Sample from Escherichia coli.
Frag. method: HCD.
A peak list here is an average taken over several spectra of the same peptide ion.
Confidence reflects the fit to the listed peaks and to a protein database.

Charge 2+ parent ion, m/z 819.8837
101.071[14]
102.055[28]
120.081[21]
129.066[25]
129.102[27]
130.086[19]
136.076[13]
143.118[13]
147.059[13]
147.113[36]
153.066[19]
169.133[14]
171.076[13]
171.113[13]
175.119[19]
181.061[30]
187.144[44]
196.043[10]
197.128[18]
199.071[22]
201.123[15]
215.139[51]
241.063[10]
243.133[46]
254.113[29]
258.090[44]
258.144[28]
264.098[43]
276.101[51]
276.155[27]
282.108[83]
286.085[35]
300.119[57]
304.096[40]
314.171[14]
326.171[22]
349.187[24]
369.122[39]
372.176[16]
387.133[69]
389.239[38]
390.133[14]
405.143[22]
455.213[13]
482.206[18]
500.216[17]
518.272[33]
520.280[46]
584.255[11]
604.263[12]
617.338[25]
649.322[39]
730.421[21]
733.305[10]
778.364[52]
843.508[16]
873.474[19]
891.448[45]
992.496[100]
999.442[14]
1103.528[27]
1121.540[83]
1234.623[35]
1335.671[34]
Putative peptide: EC[Propionamide]TLETLEEMLEK - 99%
Mods: propionamide on C2; Elemental formula: C68H115N15O27S2; Calculated monoisotopic mass: 1637.7528 Da; Share of listed intensity explained: 57%; Bond coverage: 11 of 12; Protein match: DNA-binding protein H-NS (hns, P0ACF8); Taxon: Escherichia coli
Fragment matches:
a1+ 102.055
y1-H2O+ 129.102
y1-NH3+ 130.086
y1+ 147.113
internal TL-CO 187.144
internal TL-H2O 197.128
internal TL 215.139
internal LE 243.133
y2-H2O+ 258.144
a2+ 276.101
y2+ 276.155
b2-H2O+ 286.085
b2+ 304.096
internal LEE 372.176
b3-H2O+ 387.133
y3+ 389.239
internal EEM 390.133
b3+ 405.143
b4-H2O+ 500.216
y4+ 520.280
y5+ 649.322
y6+ 778.364
y7+ 891.448
y8+ 992.496
y9-H2O+ 1103.528
y9+ 1121.540
y10+ 1234.623
y11+ 1335.671